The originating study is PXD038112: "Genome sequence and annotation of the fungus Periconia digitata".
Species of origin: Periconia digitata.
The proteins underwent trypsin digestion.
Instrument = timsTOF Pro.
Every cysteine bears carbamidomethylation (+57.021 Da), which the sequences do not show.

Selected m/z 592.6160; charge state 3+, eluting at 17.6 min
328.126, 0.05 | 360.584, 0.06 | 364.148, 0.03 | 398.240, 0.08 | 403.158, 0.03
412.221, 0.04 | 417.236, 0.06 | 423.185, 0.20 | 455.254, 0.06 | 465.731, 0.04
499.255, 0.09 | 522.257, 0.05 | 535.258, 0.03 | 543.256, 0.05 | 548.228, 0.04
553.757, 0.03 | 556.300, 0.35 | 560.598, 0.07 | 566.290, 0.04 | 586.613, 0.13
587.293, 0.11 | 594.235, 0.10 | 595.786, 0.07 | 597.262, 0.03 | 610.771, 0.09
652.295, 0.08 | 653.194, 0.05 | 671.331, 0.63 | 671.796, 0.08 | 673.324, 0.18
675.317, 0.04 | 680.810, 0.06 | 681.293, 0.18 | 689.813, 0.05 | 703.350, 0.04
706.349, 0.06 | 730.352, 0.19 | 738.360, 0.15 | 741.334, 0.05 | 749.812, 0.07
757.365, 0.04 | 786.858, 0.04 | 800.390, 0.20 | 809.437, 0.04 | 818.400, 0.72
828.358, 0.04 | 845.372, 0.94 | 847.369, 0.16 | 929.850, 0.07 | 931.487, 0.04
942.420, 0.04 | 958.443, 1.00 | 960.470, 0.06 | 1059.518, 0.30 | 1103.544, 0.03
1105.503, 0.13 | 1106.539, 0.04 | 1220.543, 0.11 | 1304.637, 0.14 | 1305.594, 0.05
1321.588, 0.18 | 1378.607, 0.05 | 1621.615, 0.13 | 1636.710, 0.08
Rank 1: RPGTSSSGDLFDTGPPGK, secure
PTMs: none; Chemical formula: C75H118N22O28; Calculated monoisotopic mass: 1774.8486 Da; Precursor error: -12.6 ppm; Backbone bonds with an ion: 12 of 17; Source protein: AB hydrolase-1 domain-containing protein (PDIGIT_LOCUS6891, A0A9W4UCT0); Organism: Periconia digitata; Observed mass: 1774.826 Da; Termini: one end was not made by the enzyme; Residues the ladder does not order: R1-T4, G17-K18
What each peak is: internal-FDT 364.148; y4 398.240; b4 412.221; b9^2 423.185; y5 455.254; b5 499.255; y11-H2O^2 543.256; y6 556.300; prec-H2O^3 586.613; y12^2 595.786; b12^2 610.771; b13-H2O^2 652.295; y7 671.331; b7 673.324; b14-H2O^2 680.810; b14-NH3^2 681.293; b14^2 689.813; b8 730.352; b16^2 786.858; y8-H2O 800.390; y8 818.400; b9-NH3 828.358; b9 845.372; y9 931.487; b10 958.443; y11 1103.544; b11 1105.503; b12 1220.543; b13 1321.588; b14 1378.607